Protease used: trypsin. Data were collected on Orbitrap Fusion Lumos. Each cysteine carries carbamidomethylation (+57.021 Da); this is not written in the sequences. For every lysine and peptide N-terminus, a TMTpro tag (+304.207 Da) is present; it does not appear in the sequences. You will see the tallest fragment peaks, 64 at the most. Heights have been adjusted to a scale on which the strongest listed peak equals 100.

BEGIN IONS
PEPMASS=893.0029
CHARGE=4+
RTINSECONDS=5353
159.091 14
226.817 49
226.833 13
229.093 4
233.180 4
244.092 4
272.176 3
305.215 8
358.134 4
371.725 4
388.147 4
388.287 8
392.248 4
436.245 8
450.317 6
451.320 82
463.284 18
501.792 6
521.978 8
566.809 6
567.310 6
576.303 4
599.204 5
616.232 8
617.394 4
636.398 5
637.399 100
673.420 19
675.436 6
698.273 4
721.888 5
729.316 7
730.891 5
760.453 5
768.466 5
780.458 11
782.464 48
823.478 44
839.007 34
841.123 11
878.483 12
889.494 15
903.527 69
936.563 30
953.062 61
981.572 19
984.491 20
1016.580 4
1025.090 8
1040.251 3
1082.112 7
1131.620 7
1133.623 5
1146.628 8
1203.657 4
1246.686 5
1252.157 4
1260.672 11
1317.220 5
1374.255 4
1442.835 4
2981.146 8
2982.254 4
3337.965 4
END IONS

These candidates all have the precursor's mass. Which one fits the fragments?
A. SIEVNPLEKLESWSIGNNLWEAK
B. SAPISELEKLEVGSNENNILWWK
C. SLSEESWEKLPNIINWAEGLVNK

B, SAPISELEKLEVGSNENNILWWK. In terms of matched b and y ions, the counts are 2 for A, 21 for B and 2 for C.

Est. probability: 99%
Annotation: 159.091 -> imm W, 229.093 -> int. NN, 244.092 -> int. NE, 305.215 -> whole tag, 358.134 -> int. NEN, 388.147 -> int. GSNE, 392.248 -> b(1), 451.320 -> y(1), 463.284 -> b(2), 637.399 -> y(2), 673.420 -> b(4), 675.436 -> int. LEK, 760.453 -> b(5), 782.464 -> b(9)++, 823.478 -> y(3), 839.007 -> b(10)++, 889.494 -> b(6), 903.527 -> b(11)++, 936.563 -> y(4), 953.062 -> b(12)++, 981.572 -> b(13)++, 1016.580 -> b(14)-NH3++, 1025.090 -> b(14)++, 1082.112 -> b(15)++, 1131.620 -> b(8), 1146.628 -> b(16)++, 1203.657 -> b(17)++, 1252.157 -> b(18)-NH3++, 1260.672 -> b(18)++, 1317.220 -> b(19)++